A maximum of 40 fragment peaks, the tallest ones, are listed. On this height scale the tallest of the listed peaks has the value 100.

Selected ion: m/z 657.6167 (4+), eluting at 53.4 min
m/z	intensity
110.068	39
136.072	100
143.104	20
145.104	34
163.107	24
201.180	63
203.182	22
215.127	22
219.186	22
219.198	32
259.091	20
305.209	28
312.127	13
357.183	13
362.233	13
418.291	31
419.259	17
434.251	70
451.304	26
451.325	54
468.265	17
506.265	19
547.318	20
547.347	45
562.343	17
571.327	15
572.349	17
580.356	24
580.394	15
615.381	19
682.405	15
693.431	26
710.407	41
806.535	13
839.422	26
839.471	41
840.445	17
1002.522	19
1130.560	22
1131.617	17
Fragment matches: y1 +K(itraq8) (451.325) | y2 +E (580.356) | y4 +LI (806.535) | b1 +(itraq8)-E (434.251) | b2 +L (547.347) | b3 +Y (710.407) | b5 +EY (1002.522) | b6 +Q (1130.560) | y2-H2O (562.343) | y5-H2O^2 (451.304) | a3 (682.405)
Sequence: (itraq8)-ELYEYQYNMGLLLIEK(itraq8) 0.99
Precursor mass error: +7.6 ppm
Cleavages seen: 8 of 15
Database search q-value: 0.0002
Order taken from the database: E4-Y5, Y7-L12

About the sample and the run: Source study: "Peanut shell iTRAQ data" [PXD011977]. The material is from Arachis hypogaea. The sample: run type: fraction series; material: shell; extract: high-pH reversed-phase peptide fraction; itraq channels: mixed treatment conditions. enzyme=trypsin. The mass spectrometer used for acquisition was TripleTOF 5600.